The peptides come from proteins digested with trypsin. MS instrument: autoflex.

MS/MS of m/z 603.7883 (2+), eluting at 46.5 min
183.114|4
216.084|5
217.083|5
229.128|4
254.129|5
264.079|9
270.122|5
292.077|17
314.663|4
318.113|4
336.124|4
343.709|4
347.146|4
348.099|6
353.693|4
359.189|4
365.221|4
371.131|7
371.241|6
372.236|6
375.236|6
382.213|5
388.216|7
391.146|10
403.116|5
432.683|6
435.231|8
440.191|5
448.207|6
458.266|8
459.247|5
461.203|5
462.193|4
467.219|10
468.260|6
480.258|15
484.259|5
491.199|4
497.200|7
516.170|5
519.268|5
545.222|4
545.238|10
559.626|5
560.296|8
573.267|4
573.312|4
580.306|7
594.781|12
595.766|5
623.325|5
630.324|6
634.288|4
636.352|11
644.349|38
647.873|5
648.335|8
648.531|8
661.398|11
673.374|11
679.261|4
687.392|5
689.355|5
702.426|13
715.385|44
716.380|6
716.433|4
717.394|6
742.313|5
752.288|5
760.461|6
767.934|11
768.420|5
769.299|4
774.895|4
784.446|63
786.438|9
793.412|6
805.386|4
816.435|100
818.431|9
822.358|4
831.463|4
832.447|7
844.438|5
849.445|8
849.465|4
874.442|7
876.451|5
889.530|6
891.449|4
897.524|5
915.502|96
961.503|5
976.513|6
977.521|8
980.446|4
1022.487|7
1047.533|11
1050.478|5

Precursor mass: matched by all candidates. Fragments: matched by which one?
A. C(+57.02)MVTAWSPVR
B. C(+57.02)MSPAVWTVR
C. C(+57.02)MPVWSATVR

The answer is C(+57.02)MVTAWSPVR, option A. Count the b and y ions that match: 8 for A, 3 for B and 3 for C.

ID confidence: 99%
Fragment assignments:
264.079 → a2
292.077 → b2
371.241 → y3
391.146 → b3
458.266 → y4
545.222 → b5-H2O
594.781 → prec-H2O++
644.349 → y5
715.385 → y6
816.435 → y7
915.502 → y8